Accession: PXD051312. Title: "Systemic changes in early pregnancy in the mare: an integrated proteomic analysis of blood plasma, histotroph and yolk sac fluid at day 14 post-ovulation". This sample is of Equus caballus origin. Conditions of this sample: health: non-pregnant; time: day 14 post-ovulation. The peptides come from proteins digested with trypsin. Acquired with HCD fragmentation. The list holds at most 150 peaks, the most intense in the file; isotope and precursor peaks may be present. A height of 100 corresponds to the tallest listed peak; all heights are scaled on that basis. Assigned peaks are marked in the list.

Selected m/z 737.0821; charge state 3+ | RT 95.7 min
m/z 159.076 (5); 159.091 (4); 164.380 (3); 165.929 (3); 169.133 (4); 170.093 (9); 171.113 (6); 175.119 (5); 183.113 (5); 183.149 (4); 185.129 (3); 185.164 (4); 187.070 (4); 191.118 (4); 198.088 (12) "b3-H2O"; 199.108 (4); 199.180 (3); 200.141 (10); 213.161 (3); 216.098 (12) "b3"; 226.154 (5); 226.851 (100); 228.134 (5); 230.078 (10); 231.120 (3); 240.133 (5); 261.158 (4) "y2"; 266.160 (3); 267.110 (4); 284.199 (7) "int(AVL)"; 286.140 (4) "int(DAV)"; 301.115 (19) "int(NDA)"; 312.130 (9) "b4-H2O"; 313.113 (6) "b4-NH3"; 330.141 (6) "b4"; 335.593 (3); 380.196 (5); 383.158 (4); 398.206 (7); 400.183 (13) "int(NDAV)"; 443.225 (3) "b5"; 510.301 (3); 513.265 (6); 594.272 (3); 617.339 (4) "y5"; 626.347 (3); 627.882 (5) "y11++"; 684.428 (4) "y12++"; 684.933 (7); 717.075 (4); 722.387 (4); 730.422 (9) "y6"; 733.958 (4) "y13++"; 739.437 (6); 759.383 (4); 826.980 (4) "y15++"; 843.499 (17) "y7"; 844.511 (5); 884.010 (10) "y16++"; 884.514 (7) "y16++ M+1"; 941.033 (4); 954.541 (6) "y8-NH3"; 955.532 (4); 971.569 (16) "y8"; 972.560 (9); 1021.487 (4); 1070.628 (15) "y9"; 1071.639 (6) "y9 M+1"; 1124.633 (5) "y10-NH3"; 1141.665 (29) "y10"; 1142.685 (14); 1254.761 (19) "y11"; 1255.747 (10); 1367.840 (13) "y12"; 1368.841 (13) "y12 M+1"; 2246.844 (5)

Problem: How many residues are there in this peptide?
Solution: Residue count: 21.

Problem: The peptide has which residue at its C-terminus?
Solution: Lysine, written K.

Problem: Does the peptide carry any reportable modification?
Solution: No, there is none to report.

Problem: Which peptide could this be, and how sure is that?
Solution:
#1 GGTNINDAVLLAVQLLERANK: 0.99

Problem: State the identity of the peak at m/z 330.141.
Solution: The ion b4 accounts for m/z 330.141: the first 4 residues (GGTN), charge 1+.

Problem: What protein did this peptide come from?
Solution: Inter-alpha-trypsin inhibitor heavy chain 4 (ITIH4, A0A3Q2H3F6), residues 424 to 444.

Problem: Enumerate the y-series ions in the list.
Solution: y2, y5, y6, y7, y8, y9, y10, y11, y12, y13, y15 and y16.